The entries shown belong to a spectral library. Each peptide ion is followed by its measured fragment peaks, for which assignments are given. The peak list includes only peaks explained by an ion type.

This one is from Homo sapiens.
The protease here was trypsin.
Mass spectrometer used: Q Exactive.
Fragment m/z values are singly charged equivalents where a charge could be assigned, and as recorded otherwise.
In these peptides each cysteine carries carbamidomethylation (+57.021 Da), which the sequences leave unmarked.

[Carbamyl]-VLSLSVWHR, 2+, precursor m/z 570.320
110.071[1097] "imm H"
115.087[5728] "a(1)"
143.081[5542] "b(1)"
159.091[315] "imm W"
173.128[394] "int. LS-CO"
175.119[2915] "y(1)"
201.123[508] "int. LS"
256.166[2150] "b(2)"
312.177[1189] "y(2)"
325.186[1832] "b(3)-H2O"
342.680[452] "y(5)++"
343.194[498] "b(3)"
438.269[420] "b(4)-H2O"
498.256[1735] "y(3)"
597.327[1168] "y(4)"
684.354[7476] "y(5)"
797.435[2939] "y(6)"
884.469[10000] "y(7)"
979.549[413] "y(8)-H2O"
997.554[4316] "y(8)"
Posterior probability: 0.85

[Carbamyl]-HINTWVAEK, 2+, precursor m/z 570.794
102.055[1782] "imm E"
110.071[9335] "imm H"
129.102[10000] "y(1)-H2O"
130.086[3995] "y(1)-NH3"
147.112[6845] "y(1)"
153.077[5933] "a(1)"
159.091[2102] "imm W"
181.071[5897] "b(1)"
258.142[2828] "y(2)-H2O"
276.154[1905] "y(2)"
294.155[1331] "b(2)"
329.180[813] "y(3)-H2O"
347.191[4259] "y(3)"
391.170[2054] "b(3)-NH3"
402.177[990] "int. NTW"
446.261[1739] "y(4)"
492.219[1012] "b(4)-NH3"
501.244[1077] "int. NTWV"
509.247[375] "b(4)"
632.337[1071] "y(5)"
677.318[298] "b(5)-H2O"
733.386[1420] "y(6)"
777.365[395] "b(6)-NH3"
829.418[268] "y(7)-H2O"
847.426[4147] "y(7)"
960.516[2650] "y(8)"
Posterior probability: 0.90

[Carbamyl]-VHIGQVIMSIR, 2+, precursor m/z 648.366
110.071[4114] "imm H"
115.086[109] "a(1)"
158.092[102] "y(1)-NH3"
175.118[1013] "y(1)"
186.087[154] "int. GQ"
201.122[117] "int. SI"
223.154[1324] "int. HI-CO"
251.148[1226] "int. HI"
280.139[5308] "b(2)"
285.155[277] "int. GQV"
288.202[124] "y(2)"
299.170[235] "int. IGQ"
365.226[148] "a(3)"
375.236[217] "y(3)"
393.222[521] "b(3)"
398.238[215] "int. IGQV"
450.244[182] "b(4)"
489.249[115] "y(4)-NH3"
506.276[441] "y(4)"
619.356[821] "y(5)"
639.852[124] "prec-NH3++"
677.368[201] "b(6)"
718.424[953] "y(6)"
846.484[889] "y(7)"
886.483[493] "y(8)-NH3"
903.504[10000] "y(8)"
999.563[225] "y(9)-NH3"
1016.587[5898] "y(9)"
1135.628[127] "y(10)-H2O"
1153.646[2607] "y(10)"
Posterior probability: 0.85